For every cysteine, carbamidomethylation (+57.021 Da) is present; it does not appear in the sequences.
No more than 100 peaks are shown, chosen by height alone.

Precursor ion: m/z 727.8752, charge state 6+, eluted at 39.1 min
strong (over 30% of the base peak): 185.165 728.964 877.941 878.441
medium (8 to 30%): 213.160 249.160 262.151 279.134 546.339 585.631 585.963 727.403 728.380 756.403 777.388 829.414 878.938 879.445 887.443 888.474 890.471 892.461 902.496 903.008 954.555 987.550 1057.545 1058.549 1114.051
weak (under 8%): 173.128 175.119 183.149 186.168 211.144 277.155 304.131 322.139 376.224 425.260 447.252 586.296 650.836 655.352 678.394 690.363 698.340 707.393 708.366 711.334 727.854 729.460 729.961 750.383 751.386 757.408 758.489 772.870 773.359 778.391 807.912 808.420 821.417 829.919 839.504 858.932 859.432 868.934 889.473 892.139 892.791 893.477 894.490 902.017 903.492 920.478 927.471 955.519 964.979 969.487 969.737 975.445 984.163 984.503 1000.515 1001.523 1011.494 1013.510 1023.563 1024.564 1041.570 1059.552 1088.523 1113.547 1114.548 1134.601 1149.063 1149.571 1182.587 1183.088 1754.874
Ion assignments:
175.12,y1+
185.17,a2+
186.17,a2+ isotope
213.16,b2+
376.22,b3+
425.26,y3+
546.34,YLLR internal
585.63,y15+++
585.96,y15+++ isotope
586.30,y15+++ 2nd isotope
650.84,y11++
655.35,y5+
698.34,PLEDDK internal
707.39,b12++
756.40,y6+
757.41,y6+ isotope
758.49,b6+
772.87,y13++
829.41,y14++
829.92,y14++ isotope
868.93,y15-H2O++
877.94,y15++
878.44,y15++ isotope
878.94,y15++ 2nd isotope
879.45,y15++ 3rd isotope
887.44,y7+
892.14,y24+++
927.47,y16++
1000.52,y8+
1001.52,y8+ isotope
1057.55,y9+
1058.55,y9+ isotope
1059.55,y9+ 2nd isotope
1113.55,y20++
1114.05,y20++ isotope
1114.55,y20++ 2nd isotope
1754.87,y15+
What it could be:
1. LVYLLRPPVDSCSSTPTLHTAEAVPLEDDKGLMTTELHR | 0.99
Mass error: +0.9 ppm | Cleavages seen: 18 of 38 | Protein match: Family with sequence similarity 71 member B (GARIN3, M3YPY4) | Protein positions: 175-213

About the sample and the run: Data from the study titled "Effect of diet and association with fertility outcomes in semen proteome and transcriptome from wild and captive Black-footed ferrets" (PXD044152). This one is from Mustela nigripes. Semen from wild and captive black-footed ferrets kept on different diets (wild prairie dog diet, control horsemeat diet, vitamin E supplemented diet, carcass diet) was profiled by proteomics and transcriptomics to explore links between diet, captivity and fertility. For proteomics, semen from animals of the same diet group was pooled because protein amounts were small. Conditions of this sample: material: semen (pooled by diet group); method: C18 nanoLC 60 min, Orbitrap Exploris 480, data-dependent acquisition. Peptides were generated by digestion with trypsin.